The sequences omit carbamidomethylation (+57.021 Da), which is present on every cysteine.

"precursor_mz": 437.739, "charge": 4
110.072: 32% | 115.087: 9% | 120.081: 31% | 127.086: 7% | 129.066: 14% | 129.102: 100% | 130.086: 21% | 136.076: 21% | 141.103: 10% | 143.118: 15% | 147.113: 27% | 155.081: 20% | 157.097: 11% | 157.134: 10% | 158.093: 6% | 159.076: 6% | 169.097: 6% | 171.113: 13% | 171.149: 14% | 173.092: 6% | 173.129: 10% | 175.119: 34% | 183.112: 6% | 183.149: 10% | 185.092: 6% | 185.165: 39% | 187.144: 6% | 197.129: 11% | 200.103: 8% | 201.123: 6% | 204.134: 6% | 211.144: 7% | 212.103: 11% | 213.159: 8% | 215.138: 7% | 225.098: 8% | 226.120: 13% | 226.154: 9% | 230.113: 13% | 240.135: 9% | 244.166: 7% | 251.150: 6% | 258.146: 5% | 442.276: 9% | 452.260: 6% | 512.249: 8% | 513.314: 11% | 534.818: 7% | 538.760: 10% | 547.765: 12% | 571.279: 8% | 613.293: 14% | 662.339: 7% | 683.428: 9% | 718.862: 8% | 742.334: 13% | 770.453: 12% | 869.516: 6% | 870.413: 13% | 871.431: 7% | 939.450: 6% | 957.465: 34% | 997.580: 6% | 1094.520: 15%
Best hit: IVVGATLHSKETSSYR (very high, 99%)
Modifications: none
Monoisotopic mass: 1746.9264 Da
Order taken from the database: I1-V2, G4-L7, S9-K10, S13-Y15
Identified fragments:
- 110.072: immonium H
- 136.076: immonium Y
- 158.093: y1-NH3+
- 175.119: y1+
- 185.165: a2+
- 212.103: int(GAT-H2O)
- 213.159: b2+
- 230.113: int(GAT)
- 512.249: y4+
- 538.760: y9-H2O++
- 547.765: y9++
- 613.293: y5+
- 718.862: y13++
- 742.334: y6+
- 939.450: y8-H2O+
- 957.465: y8+
- 1094.520: y9+

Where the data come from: The sample: run type: standard. How were the ions fragmented? By HCD. These are synthetic peptides, not a digest.